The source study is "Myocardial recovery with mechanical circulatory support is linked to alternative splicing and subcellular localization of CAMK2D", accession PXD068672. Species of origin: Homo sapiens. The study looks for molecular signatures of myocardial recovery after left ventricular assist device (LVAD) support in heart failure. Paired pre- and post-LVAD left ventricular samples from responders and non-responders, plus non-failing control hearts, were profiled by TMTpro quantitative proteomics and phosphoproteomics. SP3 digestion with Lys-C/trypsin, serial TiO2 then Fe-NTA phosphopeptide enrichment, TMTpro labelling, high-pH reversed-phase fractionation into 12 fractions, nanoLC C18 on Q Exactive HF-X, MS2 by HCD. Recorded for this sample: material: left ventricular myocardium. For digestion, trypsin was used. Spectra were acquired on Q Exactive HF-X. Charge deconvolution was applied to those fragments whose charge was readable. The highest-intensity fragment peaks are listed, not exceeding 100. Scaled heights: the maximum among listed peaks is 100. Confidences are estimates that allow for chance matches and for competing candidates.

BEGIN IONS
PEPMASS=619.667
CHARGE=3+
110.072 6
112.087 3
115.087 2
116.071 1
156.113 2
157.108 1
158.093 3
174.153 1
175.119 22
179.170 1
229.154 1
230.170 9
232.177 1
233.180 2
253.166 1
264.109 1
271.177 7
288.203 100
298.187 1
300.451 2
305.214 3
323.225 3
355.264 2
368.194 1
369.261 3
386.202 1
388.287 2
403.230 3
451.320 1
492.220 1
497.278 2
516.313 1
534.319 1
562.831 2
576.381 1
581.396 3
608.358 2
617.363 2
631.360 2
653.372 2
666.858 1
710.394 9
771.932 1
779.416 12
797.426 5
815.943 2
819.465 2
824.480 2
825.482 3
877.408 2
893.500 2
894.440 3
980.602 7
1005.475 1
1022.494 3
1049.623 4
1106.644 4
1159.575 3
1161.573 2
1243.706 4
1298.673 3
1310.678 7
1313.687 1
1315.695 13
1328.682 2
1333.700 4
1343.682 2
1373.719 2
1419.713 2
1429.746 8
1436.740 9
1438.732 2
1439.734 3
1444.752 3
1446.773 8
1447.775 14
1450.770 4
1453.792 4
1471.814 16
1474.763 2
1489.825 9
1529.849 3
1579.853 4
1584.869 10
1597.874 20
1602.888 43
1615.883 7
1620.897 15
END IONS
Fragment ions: 175.12 (y1), 288.20 (y2), 403.23 (y3), 516.31 (y4), 653.37 (y5), 710.39 (y6), 369.26 (b1(2+)), 980.60 (b3), 157.11 (y1-18), 158.09 (y1-17), 271.18 (y2-17), 386.20 (y3-17), 779.42 (y7-98), 894.44 (y8-98), 1022.49 (y9-98), 1049.62 (b4-98), 1106.64 (b5-98), 1243.71 (b6-98), 1471.81 (b8-98), 110.07 (Imm-H), 112.09 (Imm-R-17), 305.21 (tag ion)
Top hit: [TMTpro]-K[TMTpro]QDS[Phospho]GHLDLR (99%)
Formula: C64[13C]14H132N19[15N]4O26P
Calculated mass: 1855.9803 Da
Cleavages seen: 8 of 9
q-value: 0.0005
Protein: N(6)-adenosine-methyltransferase catalytic subunit METTL3 (METTL3, Q86U44)
Organism: Homo sapiens
Order not fixed by the main ion series: Q2-D3